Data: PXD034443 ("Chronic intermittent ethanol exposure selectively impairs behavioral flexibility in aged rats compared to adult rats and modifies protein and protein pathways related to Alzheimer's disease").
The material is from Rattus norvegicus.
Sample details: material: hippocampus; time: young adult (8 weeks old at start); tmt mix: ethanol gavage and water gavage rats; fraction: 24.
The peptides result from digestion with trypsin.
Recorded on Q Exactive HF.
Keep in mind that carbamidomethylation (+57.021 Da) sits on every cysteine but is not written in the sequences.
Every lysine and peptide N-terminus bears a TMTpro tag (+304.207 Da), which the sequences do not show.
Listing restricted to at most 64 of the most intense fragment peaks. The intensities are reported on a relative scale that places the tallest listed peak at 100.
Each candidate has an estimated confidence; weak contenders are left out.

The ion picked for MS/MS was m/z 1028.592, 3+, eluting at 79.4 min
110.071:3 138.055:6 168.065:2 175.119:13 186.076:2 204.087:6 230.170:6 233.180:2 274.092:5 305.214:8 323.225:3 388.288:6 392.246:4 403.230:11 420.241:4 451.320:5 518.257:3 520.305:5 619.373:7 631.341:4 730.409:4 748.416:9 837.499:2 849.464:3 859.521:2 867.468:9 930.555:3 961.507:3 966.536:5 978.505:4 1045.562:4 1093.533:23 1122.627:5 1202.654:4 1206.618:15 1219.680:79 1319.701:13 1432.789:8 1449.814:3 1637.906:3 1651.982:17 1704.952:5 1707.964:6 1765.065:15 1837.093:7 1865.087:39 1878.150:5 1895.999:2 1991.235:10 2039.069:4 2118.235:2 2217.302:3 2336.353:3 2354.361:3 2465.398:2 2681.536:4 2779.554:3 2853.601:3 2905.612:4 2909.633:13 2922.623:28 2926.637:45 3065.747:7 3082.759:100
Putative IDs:
1. SQVETEDLILKPGVVHVIDIDR [99%]
PTMs: only the fixed ones | Calculated mass: 3082.7523 Da | Cleavages seen: 19 of 21 | Measured neutral mass: 3082.754 Da | Residues whose order the peaks leave open: G13-V14, I20-D21
What each peak is:
110.071 3 imm(H)
138.055 6 ?
168.065 2 ?
175.119 13 y1
186.076 2 ?
204.087 6 ?
230.170 6 ?
233.180 2 ?
274.092 5 ?
305.214 8 whole tag
323.225 3 ?
388.288 6 ?
392.246 4 b1
403.230 11 y3
420.241 4 ?
451.320 5 ?
518.257 3 y4
520.305 5 b2
619.373 7 b3
631.341 4 y5
730.409 4 y6
748.416 9 b4
837.499 2 ?
849.464 3 b5
859.521 2 ?
867.468 9 y7
930.555 3 ?
961.507 3 ?
966.536 5 y8
978.505 4 b6
1045.562 4 ?
1093.533 23 b7
1122.627 5 y10
1202.654 4 y11-NH3
1206.618 15 b8
1219.680 79 y11
1319.701 13 b9
1432.789 8 b10
1449.814 3 ?
1637.906 3 ?
1651.982 17 y12
1704.952 5 ?
1707.964 6 ?
1765.065 15 y13
1837.093 7 a11
1865.087 39 b11
1878.150 5 y14
1895.999 2 ?
1991.235 10 y15
2039.069 4 ?
2118.235 2 b14
2217.302 3 b15
2336.353 3 y18
2354.361 3 b16
2465.398 2 y19
2681.536 4 b19
2779.554 3 ?
2853.601 3 ?
2905.612 4 ?
2909.633 13 b21
2922.623 28 ?
2926.637 45 ?
3065.747 7 ?
3082.759 100 ?